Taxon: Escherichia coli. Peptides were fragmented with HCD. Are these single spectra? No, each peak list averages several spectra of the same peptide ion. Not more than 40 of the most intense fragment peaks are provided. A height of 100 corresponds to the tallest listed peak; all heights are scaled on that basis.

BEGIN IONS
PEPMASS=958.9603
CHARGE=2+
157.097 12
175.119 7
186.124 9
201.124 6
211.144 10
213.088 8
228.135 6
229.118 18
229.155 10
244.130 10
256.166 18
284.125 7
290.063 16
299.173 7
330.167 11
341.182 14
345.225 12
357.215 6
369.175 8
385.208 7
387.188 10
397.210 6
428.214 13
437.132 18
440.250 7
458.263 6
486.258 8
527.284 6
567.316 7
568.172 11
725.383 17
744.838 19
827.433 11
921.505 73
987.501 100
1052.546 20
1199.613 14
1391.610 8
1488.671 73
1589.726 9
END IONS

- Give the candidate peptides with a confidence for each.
  GVVETPC(diox)FMPVGTYGTVK, probability 0.99

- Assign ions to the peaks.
  y5 at 567.316 | y7 +GT at 725.383 | y9 +PV at 921.505 | y10 +M at 1052.546 | y11 +F at 1199.613 | b2 +GV at 157.097 | b3 +V at 256.166 | b4 +E at 385.208 | b5 +T at 486.258 | y2-NH3 at 229.155 | a4 at 357.215 | a5 at 458.263 | internal-VET at 330.167